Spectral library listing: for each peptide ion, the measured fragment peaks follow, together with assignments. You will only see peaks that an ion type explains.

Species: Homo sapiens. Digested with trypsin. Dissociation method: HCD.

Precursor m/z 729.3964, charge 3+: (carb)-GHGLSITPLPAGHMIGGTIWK
'195.087': 14 <internal-HG>
'201.123': 10 <internal-LS>
'210.098': 7 <a2>
'238.093': 38 <b2>
'295.115': 52 <b3>
'333.192': 37 <y2>
'346.180': 12 <b7-18^2+>
'355.189': 8 <b7^2+>
'380.203': 13 <a4>
'408.199': 37 <b4>
'477.219': 17 <b5-18>
'494.219': 8 <internal-PAGHM>
'495.232': 22 <b5>
'521.780': 9 <y9^2+>
'541.290': 7 <y10-18^2+>
'550.292': 11 <y10^2+>
'590.306': 26 <b6-18>
'608.312': 11 <b6>
'634.334': 100 <y12^2+>
'641.339': 14 <b13^2+>
'661.366': 26 <y6>
'691.352': 52 <b7-18>
'696.044': 18 <y20^3+>
'706.864': 8 <b14^2+>
'709.364': 38 <b7>
'723.385': 17 <parent-18^3+>
'739.403': 33 <y14^2+>
'774.451': 32 <y7>
'789.927': 21 <y15^2+>
'861.940': 13 <b18-18^2+>
'889.985': 17 <y17^2+>
'905.492': 33 <y8>
'918.481': 11 <b19-18^2+>
'919.497': 29 <b9>
'975.036': 20 <y19^2+>
'1042.554': 14 <y9>
'1099.571': 15 <y10>
'1144.604': 8 <b12>
'1145.616': 10 <b12 isotope>
'1267.661': 73 <y12>
'1477.794': 26 <y14>
Reliability: 99%

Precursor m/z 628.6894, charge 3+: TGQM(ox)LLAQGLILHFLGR
'232.140': 14 <y2>
'287.135': 35 <b3>
'315.180': 27 <y5^2+>
'333.124': 8 <internal-GQM(ox)>
'345.224': 14 <y3>
'371.723': 15 <y6^2+>
'374.210': 13 <internal-M(ox)LL>
'434.173': 32 <b4>
'492.293': 57 <y4>
'513.318': 27 <y9^2+>
'547.253': 18 <b5>
'568.840': 22 <y10-17^2+>
'577.345': 24 <y10^2+>
'607.359': 19 <parent-64^3+>
'612.864': 100 <y11^2+>
'669.406': 82 <y12^2+>
'725.951': 45 <y13^2+>
'742.439': 96 <y6>
'767.464': 19 <y14-64^2+>
'799.470': 29 <y14^2+>
'855.517': 54 <y7>
'1025.627': 50 <y9>
'1153.686': 16 <y10>
'1224.724': 26 <y11>
Reliability: 99%

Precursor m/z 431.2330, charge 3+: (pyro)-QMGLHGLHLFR
'215.085': 12 <a2>
'243.080': 10 <b2>
'251.150': 12 <internal-LH>
'286.669': 47 <y4^2+>
'305.162': 4 <y2-17>
'308.171': 24 <internal-GLH>
'322.187': 34 <y2>
'350.538': 18 <y9^3+>
'365.194': 4 <internal-GLHG>
'371.720': 30 <y6^2+>
'394.218': 5 <y10^3+>
'425.226': 10 <parent-18^3+>
'429.210': 10 <b8^2+>
'435.272': 81 <y3>
'440.251': 100 <y7^2+>
'485.757': 3 <b9^2+>
'522.247': 5 <a5>
'525.304': 35 <y9^2+>
'550.248': 13 <b5>
'572.330': 33 <y4>
'607.263': 25 <b6>
'685.419': 11 <y5>
'692.352': 10 <a7>
'720.350': 18 <b7>
'742.435': 61 <y6>
'879.488': 4 <y7>
Reliability: 99%